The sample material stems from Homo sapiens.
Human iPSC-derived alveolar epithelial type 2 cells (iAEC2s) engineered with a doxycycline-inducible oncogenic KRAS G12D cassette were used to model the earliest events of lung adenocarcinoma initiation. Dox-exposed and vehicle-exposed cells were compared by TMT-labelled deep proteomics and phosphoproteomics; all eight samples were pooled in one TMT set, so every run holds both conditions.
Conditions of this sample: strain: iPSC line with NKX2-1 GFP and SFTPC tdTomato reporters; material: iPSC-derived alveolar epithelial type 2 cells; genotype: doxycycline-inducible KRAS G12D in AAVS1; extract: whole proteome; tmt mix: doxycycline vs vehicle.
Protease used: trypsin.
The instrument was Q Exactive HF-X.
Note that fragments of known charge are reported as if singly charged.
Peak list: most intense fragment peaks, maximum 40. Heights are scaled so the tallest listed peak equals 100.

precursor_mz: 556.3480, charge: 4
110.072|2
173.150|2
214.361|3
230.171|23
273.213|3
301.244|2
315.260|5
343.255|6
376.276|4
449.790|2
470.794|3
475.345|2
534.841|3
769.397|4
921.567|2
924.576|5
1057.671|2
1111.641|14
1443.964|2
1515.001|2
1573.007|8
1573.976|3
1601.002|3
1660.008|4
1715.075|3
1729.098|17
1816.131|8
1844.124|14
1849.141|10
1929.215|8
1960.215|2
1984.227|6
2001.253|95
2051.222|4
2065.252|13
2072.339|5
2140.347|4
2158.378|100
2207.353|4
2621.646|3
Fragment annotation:
| m/z | ion |
|---|---|
| 230.171 | intact tag |
| 315.260 | a1 |
| 343.255 | b1 |
| 376.276 | y1 |
| 475.345 | y2 |
| 1573.007 | a9 |
| 1601.002 | b9 |
| 1715.075 | y10-CH4SO |
| 1816.131 | y11-CH4SO |
Putative peptide: (+229.16)-ITGANAK(+229.16)K(+229.16)EM(+15.99)VK(+229.16) (probable)
Modifications: a TMT 6/10/11-plex tag on the N-terminus, a TMT 6/10/11-plex tag on K7, a TMT 6/10/11-plex tag on K8, oxidation on M10 and a TMT 6/10/11-plex tag on K12; Formula: C87[13C]16H180N20[15N]4O26S; Matched intensity: 15%; Backbone bonds with an ion: 4 of 11; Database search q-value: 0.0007; From protein: EH domain-containing protein 1 (EHD1, Q9H4M9); Residues: 462-473; Residues whose order the peaks leave open: T2-E9